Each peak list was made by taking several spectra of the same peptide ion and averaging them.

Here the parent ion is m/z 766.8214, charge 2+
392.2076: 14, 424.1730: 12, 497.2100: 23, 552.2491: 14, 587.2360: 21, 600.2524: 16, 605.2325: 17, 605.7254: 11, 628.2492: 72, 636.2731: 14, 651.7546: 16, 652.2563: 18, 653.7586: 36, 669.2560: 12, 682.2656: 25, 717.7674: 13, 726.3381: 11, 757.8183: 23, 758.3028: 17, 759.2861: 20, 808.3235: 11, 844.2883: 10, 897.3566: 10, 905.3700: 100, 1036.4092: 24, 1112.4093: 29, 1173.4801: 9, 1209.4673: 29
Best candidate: VMEHMPGDEDSASK (almost certain, 99%)
Elemental formula: C61H97N17O25S2; Theoretical neutral mass: 1531.6283 Da; Backbone bonds with an ion: 7 of 13; Order not shown by the fragments: V1-M2, G7-D8, E9-D10, S11-K14
Annotation: 392.2076 = y4, 497.2100 = b4, 587.2360 = y11²⁺, 600.2524 = a5, 605.7254 = b11-H2O²⁺, 628.2492 = b5, 636.2731 = y6, 651.7546 = y12²⁺, 652.2563 = y12²⁺ M+1, 758.3028 = p-NH3²⁺, 808.3235 = y8, 905.3700 = y9, 1036.4092 = y10

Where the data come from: The sample comes from Zea mays. Spectra were acquired by CID fragmentation.